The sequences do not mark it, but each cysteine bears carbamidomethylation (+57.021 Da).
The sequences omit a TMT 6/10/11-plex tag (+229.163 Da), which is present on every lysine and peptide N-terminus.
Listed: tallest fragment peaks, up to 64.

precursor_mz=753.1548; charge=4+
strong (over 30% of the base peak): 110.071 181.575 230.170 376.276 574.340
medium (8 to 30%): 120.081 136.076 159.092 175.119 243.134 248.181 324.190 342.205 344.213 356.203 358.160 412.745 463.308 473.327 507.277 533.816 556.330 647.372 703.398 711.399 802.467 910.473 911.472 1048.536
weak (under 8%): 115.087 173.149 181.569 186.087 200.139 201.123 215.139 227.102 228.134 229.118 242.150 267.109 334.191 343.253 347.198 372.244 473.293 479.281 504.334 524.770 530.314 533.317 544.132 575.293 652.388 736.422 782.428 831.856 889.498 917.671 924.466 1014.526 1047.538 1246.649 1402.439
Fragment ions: y1 at 376.276, y3 at 652.388, y5 at 910.473, y6 at 1047.538, b2 at 372.244, b3 at 473.293, b4 at 574.340, b5 at 711.399, b5^2+ at 356.203, b6^2+ at 412.745, b8^2+ at 533.317, b4-H2O at 556.330, b5-H2O^2+ at 347.198, internal VLE-H2O at 324.190, internal VLE at 342.205, internal LED at 358.160, immonium H at 110.071, immonium F at 120.081, tag ion at 230.170, y5 isotope at 911.472, y6 isotope at 1048.536
Call: AATTHLLQVLEDLEQAHEEFQ[Deamidated]K 0.75

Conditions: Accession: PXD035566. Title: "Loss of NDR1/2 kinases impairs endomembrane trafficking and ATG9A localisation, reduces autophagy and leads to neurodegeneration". The sample was taken from Mus musculus. Recorded for this sample: strain: C57BL/6J background; material: hippocampus; time: postnatal day 20; extract: total proteome (phospho-enrichment flow-through), high-pH reversed-phase fraction; tmt mix: 5 control and 5 Ndr1/2 double knockout hippocampi; fraction: high-pH fraction 4. Enzyme: trypsin. Data were collected with HCD fragmentation on Orbitrap Eclipse.